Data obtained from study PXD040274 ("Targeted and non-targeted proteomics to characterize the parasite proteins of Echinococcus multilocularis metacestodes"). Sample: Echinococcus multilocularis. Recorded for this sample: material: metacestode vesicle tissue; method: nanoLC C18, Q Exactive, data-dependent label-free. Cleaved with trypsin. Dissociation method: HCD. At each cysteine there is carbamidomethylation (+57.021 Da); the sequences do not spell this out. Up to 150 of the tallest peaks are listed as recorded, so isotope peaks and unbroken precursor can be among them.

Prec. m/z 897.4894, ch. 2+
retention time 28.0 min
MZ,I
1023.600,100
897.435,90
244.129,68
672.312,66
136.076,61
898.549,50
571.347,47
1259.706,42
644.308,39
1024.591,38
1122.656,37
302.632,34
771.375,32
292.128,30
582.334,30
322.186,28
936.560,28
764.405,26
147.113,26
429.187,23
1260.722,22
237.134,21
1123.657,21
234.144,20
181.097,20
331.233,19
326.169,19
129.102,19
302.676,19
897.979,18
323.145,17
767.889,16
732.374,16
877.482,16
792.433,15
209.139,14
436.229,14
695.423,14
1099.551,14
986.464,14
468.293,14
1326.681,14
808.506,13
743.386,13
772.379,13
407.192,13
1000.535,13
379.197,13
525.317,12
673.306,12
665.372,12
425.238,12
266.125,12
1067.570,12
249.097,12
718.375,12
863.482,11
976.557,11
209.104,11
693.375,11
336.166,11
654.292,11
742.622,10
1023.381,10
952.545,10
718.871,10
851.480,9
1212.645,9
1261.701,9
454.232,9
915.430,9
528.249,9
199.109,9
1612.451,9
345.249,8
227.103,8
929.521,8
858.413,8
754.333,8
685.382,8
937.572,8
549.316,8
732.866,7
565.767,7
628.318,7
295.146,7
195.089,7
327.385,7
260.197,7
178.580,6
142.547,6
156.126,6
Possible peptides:
1) SGVYQHVSGALLGGHAIK	99%
Modifications: none | Molecular formula: C80H128N24O23 | Theoretical neutral mass: 1792.9584 Da | Mass error: +3.2 ppm | Share of listed intensity explained: 54% | Bonds covered: 15 of 17 | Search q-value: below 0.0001 | Source protein: Cathepsin B-like cysteine proteinase (EmCBP1, E9RH13) | Location: 283-300 | Taxon: Echinococcus multilocularis | Order taken from the database: S1-V3
Annotated peaks: 147.113 [y1], 260.197 [y2], 331.233 [y3], 468.293 [y4], 525.317 [y5], 582.334 [y6], 695.423 [y7], 808.506 [y8], 936.560 [y10], 1023.600 [y11], 1122.656 [y12], 1259.706 [y13], 244.129 [b3], 407.192 [b4], 672.312 [b6], 771.375 [b7], 858.413 [b8], 915.430 [b9], 986.464 [b10], 1099.551 [b11], 1212.645 [b12], 1326.681 [b14], 732.374 [b15++], 767.889 [b16++], 129.102 [y1-H2O], 685.382 [y14-H2O++], 654.292 [b6-H2O], 379.197 [a4], 743.386 [a7], 195.089 [internal GH], 209.104 [internal HA], 209.139 [internal HV-CO], 237.134 [internal HV], 266.125 [internal QH], 292.128 [internal YQ], 322.186 [internal HAI], 323.145 [internal GGHA], 429.187 [internal YQH], 136.076 [imm(Y)], 772.379 [b7 iso1], 1123.657 [y12 iso1]